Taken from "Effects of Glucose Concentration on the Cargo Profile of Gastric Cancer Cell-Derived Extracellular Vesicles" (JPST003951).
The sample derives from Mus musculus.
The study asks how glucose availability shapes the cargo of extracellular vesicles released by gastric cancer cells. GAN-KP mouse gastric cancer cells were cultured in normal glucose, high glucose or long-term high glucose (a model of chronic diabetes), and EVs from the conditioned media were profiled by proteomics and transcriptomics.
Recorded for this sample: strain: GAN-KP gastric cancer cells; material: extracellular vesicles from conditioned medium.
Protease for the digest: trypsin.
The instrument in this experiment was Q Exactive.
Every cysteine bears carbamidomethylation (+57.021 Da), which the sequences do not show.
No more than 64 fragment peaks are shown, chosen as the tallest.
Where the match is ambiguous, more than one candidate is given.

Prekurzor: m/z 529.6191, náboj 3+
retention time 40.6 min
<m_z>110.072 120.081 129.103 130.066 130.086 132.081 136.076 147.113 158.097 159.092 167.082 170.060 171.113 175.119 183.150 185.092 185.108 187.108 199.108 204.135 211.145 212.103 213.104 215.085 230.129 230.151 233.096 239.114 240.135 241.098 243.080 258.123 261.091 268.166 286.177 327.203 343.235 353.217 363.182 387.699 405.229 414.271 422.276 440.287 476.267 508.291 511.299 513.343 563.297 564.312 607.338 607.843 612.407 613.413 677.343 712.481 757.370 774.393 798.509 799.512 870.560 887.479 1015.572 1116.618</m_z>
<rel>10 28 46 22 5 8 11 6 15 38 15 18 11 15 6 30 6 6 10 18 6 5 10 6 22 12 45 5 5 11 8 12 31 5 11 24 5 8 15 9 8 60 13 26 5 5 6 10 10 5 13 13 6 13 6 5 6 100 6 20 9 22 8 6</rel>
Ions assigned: 175.119 = y1+; 233.096 = a2+; 243.080 = b2-H2O+; 261.091 = b2+; 327.203 = int. PTK; 343.235 = int. TKL; 363.182 = y3+; 387.699 = y7++; 405.229 = y11+++; 440.287 = int. IPTK; 476.267 = y4+; 508.291 = y9++; 563.297 = y5+; 607.338 = y11++; 607.843 = y11++ isotope; 677.343 = y6+; 757.370 = y7-NH3+; 774.393 = y7+; 887.479 = y8+; 1015.572 = y9+; 1116.618 = y10+
Putative peptide: EMIPTKLPNSLMGR 99%
Modifications: none | Chemical formula: C68H119N19O20S2 | Precursor mass error: +2.2 ppm | Explained intensity: 40% | Backbone bonds with an ion: 11 of 13 | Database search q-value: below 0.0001 | From protein: 2-hydroxyacyl-CoA lyase 2 (Ilvbl, Q8BU33) | Taxon: Mus musculus | Observed mass: 1585.835 Da | Order not shown by the fragments: E1-M2, M12-G13